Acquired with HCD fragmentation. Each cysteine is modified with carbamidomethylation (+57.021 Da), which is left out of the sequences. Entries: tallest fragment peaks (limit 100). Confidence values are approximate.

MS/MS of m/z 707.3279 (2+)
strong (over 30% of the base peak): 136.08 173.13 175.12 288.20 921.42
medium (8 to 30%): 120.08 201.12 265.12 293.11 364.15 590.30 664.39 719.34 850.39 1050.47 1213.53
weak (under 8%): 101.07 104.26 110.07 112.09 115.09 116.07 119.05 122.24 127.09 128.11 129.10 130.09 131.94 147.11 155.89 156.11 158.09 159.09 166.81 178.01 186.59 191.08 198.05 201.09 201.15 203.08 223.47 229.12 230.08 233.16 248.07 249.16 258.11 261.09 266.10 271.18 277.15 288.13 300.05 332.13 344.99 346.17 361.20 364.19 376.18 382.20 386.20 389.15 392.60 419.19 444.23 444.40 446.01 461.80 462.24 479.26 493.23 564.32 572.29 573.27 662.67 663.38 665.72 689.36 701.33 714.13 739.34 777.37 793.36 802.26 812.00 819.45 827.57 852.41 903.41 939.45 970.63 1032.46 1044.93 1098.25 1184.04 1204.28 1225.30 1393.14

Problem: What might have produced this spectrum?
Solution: SLYEAMEQTWR - confident, 99%

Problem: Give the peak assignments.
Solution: 101.07 is immonium Q, 112.09 is immonium R-NH3, 136.08 is immonium Y, 158.09 is y_1-NH3, 159.09 is immonium W, 173.13 is a_2, 175.12 is y_1, 201.09 is int(EA), 201.12 is b_2, 203.08 is int(AM), 249.16 is int(LY-CO), 258.11 is int(EQ), 261.09 is int(ME), 265.12 is int(YE-CO), 277.15 is int(LY), 288.13 is int(TW), 293.11 is int(YE), 332.13 is int(EAM), 346.17 is b_3-H2O, 361.20 is y_2, 364.15 is int(YEA), 364.19 is b_3, 389.15 is int(MEQ), 444.23 is y_3-H2O, 462.24 is y_3, 493.23 is b_4, 572.29 is y_4-H2O, 573.27 is y_4-NH3, 590.30 is y_4, 701.33 is y_5-H2O, 719.34 is y_5, 850.39 is y_6, 903.41 is y_7-H2O, 921.42 is y_7, 1032.46 is y_8-H2O, 1050.47 is y_8, 1213.53 is y_9